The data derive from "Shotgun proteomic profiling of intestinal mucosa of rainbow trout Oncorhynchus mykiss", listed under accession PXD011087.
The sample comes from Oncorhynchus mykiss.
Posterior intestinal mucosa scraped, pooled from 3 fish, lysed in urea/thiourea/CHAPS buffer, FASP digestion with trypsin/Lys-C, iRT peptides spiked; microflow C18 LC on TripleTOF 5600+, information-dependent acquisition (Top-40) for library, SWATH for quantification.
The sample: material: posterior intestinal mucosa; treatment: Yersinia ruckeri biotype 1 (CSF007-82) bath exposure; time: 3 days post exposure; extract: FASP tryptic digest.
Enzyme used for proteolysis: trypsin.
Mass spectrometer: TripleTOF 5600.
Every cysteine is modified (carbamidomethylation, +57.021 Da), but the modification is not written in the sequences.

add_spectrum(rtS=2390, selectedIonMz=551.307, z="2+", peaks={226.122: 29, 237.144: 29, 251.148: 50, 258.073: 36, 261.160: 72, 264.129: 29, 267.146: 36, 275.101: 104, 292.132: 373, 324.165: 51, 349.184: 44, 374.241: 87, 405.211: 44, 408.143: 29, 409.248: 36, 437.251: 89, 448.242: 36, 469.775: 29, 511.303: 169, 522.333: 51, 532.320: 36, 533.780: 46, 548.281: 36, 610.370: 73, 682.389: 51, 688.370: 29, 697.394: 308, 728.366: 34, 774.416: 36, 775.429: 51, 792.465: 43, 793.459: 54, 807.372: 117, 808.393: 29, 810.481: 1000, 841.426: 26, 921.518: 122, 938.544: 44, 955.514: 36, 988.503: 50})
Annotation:
261.160,y2
374.241,y3
511.303,y4
610.370,y5
697.394,y6
810.481,y7
938.544,y8
469.775,y8++
292.132,b2
405.211,b3
728.366,b6
955.514,b8
792.465,y7-H2O
793.459,y7-NH3
921.518,y8-NH3
275.101,b2-NH3
264.129,a2
324.165,internal-SVH
437.251,internal-LSVH
Putative IDs:
- YQLSVHLNK (confident)
Modifications: none
Formula: C50H80N14O14
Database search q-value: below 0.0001
Precursor neutral mass: 1100.599 Da